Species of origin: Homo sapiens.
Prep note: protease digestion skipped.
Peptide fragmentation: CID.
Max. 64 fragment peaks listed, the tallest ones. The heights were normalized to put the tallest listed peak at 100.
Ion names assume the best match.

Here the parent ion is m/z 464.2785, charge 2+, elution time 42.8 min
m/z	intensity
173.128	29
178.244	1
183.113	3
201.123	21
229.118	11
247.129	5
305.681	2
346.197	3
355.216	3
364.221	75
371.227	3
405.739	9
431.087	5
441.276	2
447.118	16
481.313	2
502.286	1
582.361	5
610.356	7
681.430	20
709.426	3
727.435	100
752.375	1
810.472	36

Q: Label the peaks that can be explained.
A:
ion	m/z
y2 +EV	247.129
y3 +V	346.197
y5 +GV	502.286
y7 +PK	727.435
y7++	364.221
b2 +SL	201.123
b6	582.361
b7 +V	681.430
b8 +E	810.472
b8++	405.739
y2-H2O	229.118
y7-H2O	709.426
y7-H2O++	355.216
b2-H2O	183.113
a2	173.128
internal PKGVV	481.313
internal PKGVVE	610.356

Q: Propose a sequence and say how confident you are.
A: SLPKGVVEV
Confidence in the match: 0.99
Not ruled out: none in contention

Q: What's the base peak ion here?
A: At m/z 727.435: y7, corresponding to the last 7 residues (PKGVVEV), charge 1+.

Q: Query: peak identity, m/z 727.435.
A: What appears at m/z 727.435 is y7, namely the last 7 residues (PKGVVEV), charge 1+.